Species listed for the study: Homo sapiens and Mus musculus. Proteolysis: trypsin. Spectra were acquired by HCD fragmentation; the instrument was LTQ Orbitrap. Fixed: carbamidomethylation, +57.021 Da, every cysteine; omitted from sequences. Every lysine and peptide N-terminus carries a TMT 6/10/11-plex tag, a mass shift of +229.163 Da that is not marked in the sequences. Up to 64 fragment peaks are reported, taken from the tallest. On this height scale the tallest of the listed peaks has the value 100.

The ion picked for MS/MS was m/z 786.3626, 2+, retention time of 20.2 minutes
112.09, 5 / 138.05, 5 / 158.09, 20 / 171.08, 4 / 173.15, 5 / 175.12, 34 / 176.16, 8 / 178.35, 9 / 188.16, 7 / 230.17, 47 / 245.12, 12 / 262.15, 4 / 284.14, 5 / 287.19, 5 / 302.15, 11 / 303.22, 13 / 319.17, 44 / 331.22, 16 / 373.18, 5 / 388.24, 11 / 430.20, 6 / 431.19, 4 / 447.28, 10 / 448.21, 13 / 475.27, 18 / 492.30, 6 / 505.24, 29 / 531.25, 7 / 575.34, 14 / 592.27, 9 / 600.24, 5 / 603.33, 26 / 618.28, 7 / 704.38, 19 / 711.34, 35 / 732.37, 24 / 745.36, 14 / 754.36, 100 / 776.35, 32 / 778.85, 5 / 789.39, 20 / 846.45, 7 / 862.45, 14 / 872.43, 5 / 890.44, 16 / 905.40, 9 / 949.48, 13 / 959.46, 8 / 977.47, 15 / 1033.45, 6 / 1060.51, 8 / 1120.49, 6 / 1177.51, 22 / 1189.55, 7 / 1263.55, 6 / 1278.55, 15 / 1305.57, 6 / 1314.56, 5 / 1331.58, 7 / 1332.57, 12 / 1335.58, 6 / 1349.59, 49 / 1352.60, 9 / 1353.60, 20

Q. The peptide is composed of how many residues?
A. The peptide has 13 residues.

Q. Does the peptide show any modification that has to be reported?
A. Yes, specifically oxidation on M9.

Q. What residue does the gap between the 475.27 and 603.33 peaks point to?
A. Difference 128.06, in line with glutamine (Q) (residue mass 128.06).

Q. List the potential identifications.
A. TGSQEGTSM(+15.99)EGSR
Confidence: 0.99

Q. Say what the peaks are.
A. precursor-CH4SO++ = 754.36, cleaved tag = 230.17, y3 = 319.17, y1 = 175.12, y8-CH4SO = 776.35, b4 = 603.33, b5 = 732.37, y12-CH4SO = 1177.51, b6 = 789.39, y1-NH3 = 158.09, a5 = 704.38, b3 = 475.27, b7 = 890.44, b1 = 331.22, b8 = 977.47, a4 = 575.34, a7 = 862.45, a1 = 303.22, a8 = 949.48, y4 = 448.21, y2-NH3 = 245.12, b2 = 388.24, y3-NH3 = 302.15, a3 = 447.28, y9-CH4SO = 905.40, b9-CH4SO = 1060.51, b8-H2O = 959.46, y6-CH4SO = 618.28, b10-CH4SO = 1189.55, y5-CH4SO = 531.25, y11-CH4SO = 1120.49, y4-H2O = 430.20, y10-CH4SO = 1033.45, Imm-R-NH3 = 112.09, b7-H2O = 872.43, y4-NH3 = 431.19, y2 = 262.15

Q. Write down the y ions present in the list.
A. y1, y2, y3 and y4.

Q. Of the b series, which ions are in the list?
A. b1, b2, b3, b4, b5, b6, b7 and b8.